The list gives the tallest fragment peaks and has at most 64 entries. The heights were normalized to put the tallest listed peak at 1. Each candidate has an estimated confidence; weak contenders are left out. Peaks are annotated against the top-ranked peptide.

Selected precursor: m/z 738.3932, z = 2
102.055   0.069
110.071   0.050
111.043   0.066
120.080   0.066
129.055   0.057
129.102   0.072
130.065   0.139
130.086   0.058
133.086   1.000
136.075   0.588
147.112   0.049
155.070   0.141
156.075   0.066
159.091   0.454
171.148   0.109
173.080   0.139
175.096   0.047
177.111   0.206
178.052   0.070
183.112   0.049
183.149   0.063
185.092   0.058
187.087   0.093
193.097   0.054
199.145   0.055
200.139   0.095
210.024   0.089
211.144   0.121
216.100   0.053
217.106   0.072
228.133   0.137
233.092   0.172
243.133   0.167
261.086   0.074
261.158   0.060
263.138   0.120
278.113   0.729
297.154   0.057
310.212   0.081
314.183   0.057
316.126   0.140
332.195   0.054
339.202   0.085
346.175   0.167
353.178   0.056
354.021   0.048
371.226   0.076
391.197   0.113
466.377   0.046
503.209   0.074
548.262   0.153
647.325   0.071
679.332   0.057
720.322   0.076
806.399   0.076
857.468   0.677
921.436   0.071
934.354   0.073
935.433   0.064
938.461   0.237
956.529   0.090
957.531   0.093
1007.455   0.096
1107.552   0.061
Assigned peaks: 147.11: y1; 332.20: y3; 548.26: y5; 647.33: y6; 857.47: y8; 956.53: y9; 278.11: b2; 391.20: b3; 129.10: y1-H2O; 130.09: y1-NH3; 314.18: y3-H2O; 261.09: b2-NH3; 503.21: b4-NH3; 310.21: int. VPL; 102.06: immonium E; 136.08: immonium Y; 957.53: y9 13C
Match: YNLEVPLVSEQGK [almost certain]
Modified residues: none; Matched intensity: 36%; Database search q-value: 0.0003; Protein: High affinity immunoglobulin gamma Fc receptor I (Fcgr1, P26151); Protein positions: 331-343; Taxon: Mus musculus; Residues whose order the peaks leave open: Y1-N2, P6-L7, S9-E10, Q11-G12

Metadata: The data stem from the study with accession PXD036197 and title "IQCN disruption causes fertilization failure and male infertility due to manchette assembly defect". The origin of the sample is Mus musculus. Cleavage enzyme: trypsin. Analysis was carried out on Q Exactive HF. Multiply charged fragments may be listed at their singly charged m/z, since the data were charge-deconvoluted.